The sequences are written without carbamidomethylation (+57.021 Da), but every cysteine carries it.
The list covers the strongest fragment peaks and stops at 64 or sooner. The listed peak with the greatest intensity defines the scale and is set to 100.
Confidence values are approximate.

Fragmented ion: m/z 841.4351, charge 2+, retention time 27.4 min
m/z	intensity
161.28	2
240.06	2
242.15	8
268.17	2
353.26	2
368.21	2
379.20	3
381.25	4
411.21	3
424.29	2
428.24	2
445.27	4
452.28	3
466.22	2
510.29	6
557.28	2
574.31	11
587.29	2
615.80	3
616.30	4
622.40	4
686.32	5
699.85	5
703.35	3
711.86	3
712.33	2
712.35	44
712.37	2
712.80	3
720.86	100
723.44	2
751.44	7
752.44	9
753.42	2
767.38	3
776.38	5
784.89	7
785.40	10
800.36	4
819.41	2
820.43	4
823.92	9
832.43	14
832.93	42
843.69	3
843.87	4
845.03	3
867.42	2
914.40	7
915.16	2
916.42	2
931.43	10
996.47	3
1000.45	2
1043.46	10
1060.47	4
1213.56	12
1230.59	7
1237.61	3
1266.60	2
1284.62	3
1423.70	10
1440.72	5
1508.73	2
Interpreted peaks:
* 242.15 = b2+
* 268.17 = internal PIG
* 381.25 = internal PIGL
* 428.24 = y3-NH3+
* 445.27 = y3+
* 452.28 = b4+
* 466.22 = y7++
* 510.29 = internal PIGLE
* 557.28 = y4-NH3+
* 574.31 = y4+
* 587.29 = y9++
* 615.80 = y10++
* 616.30 = y10++ M+1
* 622.40 = b6+
* 686.32 = y5-NH3+
* 703.35 = y5+
* 711.86 = y12-H2O++
* 712.35 = y12-NH3++
* 720.86 = y12++
* 723.44 = a7+
* 751.44 = b7+
* 776.38 = y13-NH3++
* 784.89 = y13++
* 785.40 = y13++ M+1
* 800.36 = y6-NH3+
* 832.43 = precursor-H2O++
* 832.93 = precursor-NH3++
* 914.40 = y7-NH3+
* 931.43 = y7+
* 1043.46 = y8-NH3+
* 1060.47 = y8+
* 1213.56 = y10-NH3+
* 1230.59 = y10+
* 1237.61 = b11+
* 1423.70 = y12-NH3+
* 1440.72 = y12+
Candidate: LQPIGLENNEENRR (99%)
PTMs: none | Calculated mass: 1680.8543 Da | Precursor error: +0.8 ppm | Bonds covered: 9 of 13 | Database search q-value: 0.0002

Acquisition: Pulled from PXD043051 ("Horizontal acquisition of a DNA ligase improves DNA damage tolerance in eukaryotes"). organism=Adineta vaga. Sample details: material: whole animal soluble protein extract. Protease: trypsin. MS/MS acquired on timsTOF Pro.